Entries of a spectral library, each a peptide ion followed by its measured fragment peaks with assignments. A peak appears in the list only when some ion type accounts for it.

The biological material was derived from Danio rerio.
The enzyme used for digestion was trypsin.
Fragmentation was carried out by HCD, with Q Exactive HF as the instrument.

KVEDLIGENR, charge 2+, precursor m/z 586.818
175.120   37 "y1", 289.160   16 "y2", 339.202   16 "b3-H2O", 475.221   28 "y4", 578.309   27 "precursor-NH3++",
701.395   42 "y6", 816.423   25 "y7", 945.460   100 "y8", 1044.537   62 "y9"
P(correct): 0.99

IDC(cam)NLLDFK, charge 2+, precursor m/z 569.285
147.113   47 "y1", 201.123   43 "a2", 229.117   31 "b2", 294.181   100 "y2", 409.210   44 "y3",
522.293   42 "y4", 749.411   26 "y6", 892.439   25 "y7-NH3", 909.453   72 "y7", 1024.475   100 "y8"
P(correct): 0.99

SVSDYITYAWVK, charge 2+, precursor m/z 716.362
147.113   10 "y1", 159.113   100 "a2", 187.107   41 "b2", 203.065   10 "int SD", 215.141   8 "int IT",
246.182   14 "y2", 366.130   14 "int SDY", 389.166   12 "b4", 432.261   15 "y3", 503.295   15 "y4",
552.226   9 "b5", 666.365   12 "y5", 767.413   42 "y6", 880.500   28 "y7", 1043.557   10 "y8",
1158.582   13 "y9", 1245.610   48 "y10"
P(correct): 0.99

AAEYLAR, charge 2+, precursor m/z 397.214
143.082   57 "b2", 175.119   41 "y1", 246.157   20 "y2", 359.243   21 "y3", 522.306   72 "y4",
633.343   15 "y5-H2O", 651.351   100 "y5", 722.388   33 "y6"
P(correct): 0.99